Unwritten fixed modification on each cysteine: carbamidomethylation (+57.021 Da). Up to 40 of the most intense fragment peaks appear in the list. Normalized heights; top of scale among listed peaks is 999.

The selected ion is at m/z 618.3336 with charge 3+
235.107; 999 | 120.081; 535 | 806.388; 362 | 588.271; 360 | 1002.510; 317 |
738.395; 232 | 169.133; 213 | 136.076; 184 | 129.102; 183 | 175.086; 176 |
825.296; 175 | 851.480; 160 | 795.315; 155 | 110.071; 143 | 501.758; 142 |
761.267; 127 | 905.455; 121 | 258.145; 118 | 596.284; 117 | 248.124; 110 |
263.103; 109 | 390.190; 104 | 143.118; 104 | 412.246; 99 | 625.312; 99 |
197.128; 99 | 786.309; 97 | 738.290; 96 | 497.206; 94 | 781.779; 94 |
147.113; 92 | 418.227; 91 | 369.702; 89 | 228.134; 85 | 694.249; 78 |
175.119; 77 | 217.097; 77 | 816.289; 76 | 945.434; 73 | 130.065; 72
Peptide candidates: {"LKDHMLIPVSNSELEK": 0.90}
Modified residues: none
Formula: C81H137N21O26S
Calculated monoisotopic mass: 1851.9764 Da
Error: +1.4 ppm
Intensity explained: 31%
Backbone bonds with an ion: 6 of 15
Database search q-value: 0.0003
Order not shown by the fragments: L1-M5, S10-E15
Peak assignments: 806.388 y7, 1002.510 y9, 738.395 b6, 129.102 y1-H2O, 851.480 b7, 110.071 imm H, 501.758 y9^2+, 905.455 y8, 258.145 y2-H2O, 625.312 b5, 147.113 y1, 369.702 b6^2+

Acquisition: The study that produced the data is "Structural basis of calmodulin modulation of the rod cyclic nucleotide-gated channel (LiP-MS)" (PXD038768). The sample material stems from Bos taurus. Experimental condition: material: rod outer segment membranes. Digestion enzyme: trypsin. Fragmentation was carried out by HCD, with Orbitrap Exploris 480 as the instrument.